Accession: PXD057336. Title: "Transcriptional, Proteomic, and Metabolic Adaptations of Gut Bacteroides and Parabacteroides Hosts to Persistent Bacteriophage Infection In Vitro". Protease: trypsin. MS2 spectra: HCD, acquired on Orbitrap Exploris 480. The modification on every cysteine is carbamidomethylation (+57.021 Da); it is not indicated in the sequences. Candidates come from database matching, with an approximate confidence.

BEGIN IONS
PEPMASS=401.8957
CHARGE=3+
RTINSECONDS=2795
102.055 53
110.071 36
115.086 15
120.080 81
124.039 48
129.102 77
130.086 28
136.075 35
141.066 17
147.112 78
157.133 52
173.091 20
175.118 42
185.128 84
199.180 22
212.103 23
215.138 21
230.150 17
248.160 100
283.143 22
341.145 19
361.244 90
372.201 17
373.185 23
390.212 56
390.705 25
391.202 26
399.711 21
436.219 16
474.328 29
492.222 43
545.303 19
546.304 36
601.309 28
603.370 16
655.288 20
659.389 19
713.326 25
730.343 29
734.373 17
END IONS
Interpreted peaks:
147.112: y1
248.160: y2
361.244: y3
474.328: y4
603.370: y5
390.212: b3
601.309: b5
730.343: b6
129.102: y1-H2O
130.086: y1-NH3
230.150: y2-H2O
372.201: b3-H2O
373.185: b3-NH3
713.326: b6-NH3
212.103: internal PN
215.138: internal IT
341.145: internal PNE
102.055: Imm-E
120.080: Imm-F
What it could be:
1. KNFPNEIITK - confident
Modifications: none
Calculated monoisotopic mass: 1202.6659 Da
Explained intensity: 56%
Observed mass: 1202.665 Da
Stretches of unproven order: K1-F3, P4-N5